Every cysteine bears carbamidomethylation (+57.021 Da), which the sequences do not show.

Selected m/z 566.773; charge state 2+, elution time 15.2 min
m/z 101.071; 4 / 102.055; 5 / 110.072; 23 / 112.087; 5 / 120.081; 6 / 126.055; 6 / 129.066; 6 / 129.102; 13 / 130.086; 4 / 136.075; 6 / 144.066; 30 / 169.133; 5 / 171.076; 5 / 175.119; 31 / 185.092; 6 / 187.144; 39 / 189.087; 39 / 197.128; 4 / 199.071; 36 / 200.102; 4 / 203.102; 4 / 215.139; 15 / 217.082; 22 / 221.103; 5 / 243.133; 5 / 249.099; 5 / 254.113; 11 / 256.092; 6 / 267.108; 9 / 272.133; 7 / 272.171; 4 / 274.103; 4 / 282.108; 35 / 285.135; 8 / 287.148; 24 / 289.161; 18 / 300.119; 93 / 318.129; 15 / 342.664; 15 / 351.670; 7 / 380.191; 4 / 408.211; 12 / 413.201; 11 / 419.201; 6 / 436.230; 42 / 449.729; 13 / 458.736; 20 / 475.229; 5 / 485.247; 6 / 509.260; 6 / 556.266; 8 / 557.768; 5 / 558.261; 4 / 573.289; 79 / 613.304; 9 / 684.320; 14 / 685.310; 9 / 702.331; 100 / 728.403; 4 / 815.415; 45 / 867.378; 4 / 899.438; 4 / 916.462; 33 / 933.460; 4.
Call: DTTIEHFNR
Match confidence: 99%
Next best: none close
Chemical formula: C48H73N15O17 | Matched intensity: 83% | Backbone bonds with an ion: 8 of 8
Peaks accounted for: E immonium at 102.055; H immonium at 110.072; R-NH3 immonium at 112.087; F immonium at 120.081; y1 at 175.119; internal TT-H2O at 185.092; internal TI-CO at 187.144; a2 at 189.087; internal TI-H2O at 197.128; b2-H2O at 199.071; internal TT at 203.102; internal TI at 215.139; b2 at 217.082; internal IE at 243.133; internal EH-H2O at 249.099; internal EH at 267.108; y2-NH3 at 272.133; internal HF at 285.135; y4²⁺ at 287.148; y2 at 289.161; b3-H2O at 300.119; b3 at 318.129; y5-H2O²⁺ at 342.664; y5²⁺ at 351.670; internal IEH at 380.191; y6²⁺ at 408.211; b4-H2O at 413.201; y3-NH3 at 419.201; y3 at 436.230; y7-H2O²⁺ at 449.729; y7²⁺ at 458.736; y8²⁺ at 509.260; y4-NH3 at 556.266; precursor-H2O²⁺ at 557.768; precursor-NH3²⁺ at 558.261; y4 at 573.289; y5-H2O at 684.320; y5-NH3 at 685.310; y5 at 702.331; y6 at 815.415; y7-NH3 at 899.438; y7 at 916.462

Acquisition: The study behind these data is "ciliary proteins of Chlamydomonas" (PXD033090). Sample origin: Chlamydomonas reinhardtii. Conditions of this sample: strain: 21gr (CC-1690, mt+); genotype: wild type; material: cilia. Digest: trypsin. Instrument: Q Exactive HF, HCD.